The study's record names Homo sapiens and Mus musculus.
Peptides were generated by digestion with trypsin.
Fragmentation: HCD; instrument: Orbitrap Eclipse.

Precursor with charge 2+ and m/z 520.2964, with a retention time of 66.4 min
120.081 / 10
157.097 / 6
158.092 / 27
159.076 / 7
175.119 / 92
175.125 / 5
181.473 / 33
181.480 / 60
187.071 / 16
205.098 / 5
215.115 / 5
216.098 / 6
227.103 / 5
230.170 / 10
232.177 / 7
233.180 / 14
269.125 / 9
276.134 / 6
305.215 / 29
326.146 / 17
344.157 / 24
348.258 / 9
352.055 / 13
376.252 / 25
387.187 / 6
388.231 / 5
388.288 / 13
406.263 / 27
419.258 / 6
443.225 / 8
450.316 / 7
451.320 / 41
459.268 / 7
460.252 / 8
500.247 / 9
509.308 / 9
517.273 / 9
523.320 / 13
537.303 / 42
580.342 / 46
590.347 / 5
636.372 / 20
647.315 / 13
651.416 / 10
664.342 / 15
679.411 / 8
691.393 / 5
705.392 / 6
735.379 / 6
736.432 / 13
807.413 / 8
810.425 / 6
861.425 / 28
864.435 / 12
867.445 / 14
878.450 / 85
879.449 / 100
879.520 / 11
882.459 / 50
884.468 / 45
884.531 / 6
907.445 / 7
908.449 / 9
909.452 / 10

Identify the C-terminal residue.
It is arginine (R).

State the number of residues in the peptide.
Residues: 7.

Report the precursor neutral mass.
1038.578 Da, i.e. (m/z − 1.00728) × 2.

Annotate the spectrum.
immonium F = 120.08, y(1)-NH3 = 158.09, y(1) = 175.12, cleaved tag = 305.22, y(3)-NH3 = 344.16, a(1) = 348.26, b(1) = 376.25, y(4)-NH3 = 443.23, y(4) = 460.25, y(5)-NH3 = 500.25, y(5) = 517.27, b(2) = 523.32, b(3) = 580.34, y(6)-NH3 = 647.32, a(4) = 651.42, y(6) = 664.34, b(4) = 679.41, b(5) = 736.43

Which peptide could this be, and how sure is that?
  [+304.2071]-AFGVGER	0.99

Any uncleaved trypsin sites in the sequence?
Missed sites: 0.